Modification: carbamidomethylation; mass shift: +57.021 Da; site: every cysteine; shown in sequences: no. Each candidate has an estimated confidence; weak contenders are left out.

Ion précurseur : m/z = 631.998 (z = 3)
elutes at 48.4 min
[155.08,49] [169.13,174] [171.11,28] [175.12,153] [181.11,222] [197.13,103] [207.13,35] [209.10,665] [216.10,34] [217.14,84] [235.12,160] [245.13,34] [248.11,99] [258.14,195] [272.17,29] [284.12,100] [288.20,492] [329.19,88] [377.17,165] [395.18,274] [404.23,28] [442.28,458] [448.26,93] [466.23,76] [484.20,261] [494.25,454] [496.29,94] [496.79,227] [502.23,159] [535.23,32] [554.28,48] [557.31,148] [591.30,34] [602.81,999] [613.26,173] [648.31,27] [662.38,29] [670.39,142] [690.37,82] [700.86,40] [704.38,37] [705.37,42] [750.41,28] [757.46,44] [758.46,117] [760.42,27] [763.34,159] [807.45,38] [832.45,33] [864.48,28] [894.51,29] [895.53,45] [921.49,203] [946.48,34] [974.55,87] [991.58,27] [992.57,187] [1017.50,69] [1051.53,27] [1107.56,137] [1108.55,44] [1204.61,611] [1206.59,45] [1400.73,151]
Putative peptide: HAWVPVPGEGGHIDIGPR (firm, 99%)
Molecular formula: C86H128N26O23
Share of listed intensity explained: 64%
Protein: Glucokinase (glk, P0CB37)
Observed mass: 1892.972 Da
Labelled peaks: int. PG (155.08), int. VP-CO (169.13), int. IG (171.11), y1 (175.12), a2 (181.11), int. VP (197.13), b2 (209.10), y2 (272.17), int. PGE (284.12), y3 (329.19), b3-H2O (377.17), b3 (395.18), y7²⁺ (404.23), y4 (442.28), b4 (494.25), int. PGEGGH (535.23), y11²⁺ (554.28), y5 (557.31), b5 (591.30), y12²⁺ (602.81), a6 (662.38), y6 (670.39), b6 (690.37), y14²⁺ (700.86), y15²⁺ (750.41), y7 (807.45), y8 (864.48), y9 (921.49), y11 (1107.56), y12 (1204.61), b12-H2O (1206.59), y14 (1400.73)

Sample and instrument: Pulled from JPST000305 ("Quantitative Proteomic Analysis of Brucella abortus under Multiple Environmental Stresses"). organism=Brucella abortus. The sample: strain: 104-M; material: cells. Digestion enzyme: trypsin. The instrument in this experiment was Q Exactive.